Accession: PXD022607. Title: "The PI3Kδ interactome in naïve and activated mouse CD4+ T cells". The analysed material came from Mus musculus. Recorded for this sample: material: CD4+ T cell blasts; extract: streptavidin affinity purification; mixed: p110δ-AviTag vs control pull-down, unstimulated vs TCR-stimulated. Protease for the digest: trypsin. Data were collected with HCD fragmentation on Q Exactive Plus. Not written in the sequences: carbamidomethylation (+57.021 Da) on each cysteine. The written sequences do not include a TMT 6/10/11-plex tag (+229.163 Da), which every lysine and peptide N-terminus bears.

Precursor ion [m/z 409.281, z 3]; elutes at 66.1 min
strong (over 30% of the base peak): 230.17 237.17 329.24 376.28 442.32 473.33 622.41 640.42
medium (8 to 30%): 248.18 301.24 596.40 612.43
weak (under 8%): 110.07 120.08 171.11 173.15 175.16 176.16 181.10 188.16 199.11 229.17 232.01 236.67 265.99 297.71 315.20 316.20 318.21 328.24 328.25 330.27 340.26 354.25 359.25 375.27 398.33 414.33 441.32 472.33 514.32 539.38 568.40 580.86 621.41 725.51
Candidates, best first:
- VLPTIPK (secure)
Share of listed intensity explained: 87%
Bonds covered: 6 of 6
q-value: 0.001
Protein: Coatomer subunit beta' (Copb2, O55029)
Precursor neutral mass: 1224.821 Da
Marked peaks:
171.11  int. PT-CO
181.10  int. PT-H2O
199.11  int. PT
230.17  intact tag
237.17  y2++
301.24  a1
329.24  b1
359.25  y1-NH3
376.28  y1
414.33  a2
442.32  b2
473.33  y2
539.38  b3
568.40  y3-H2O
612.43  a4
622.41  b4-H2O
640.42  b4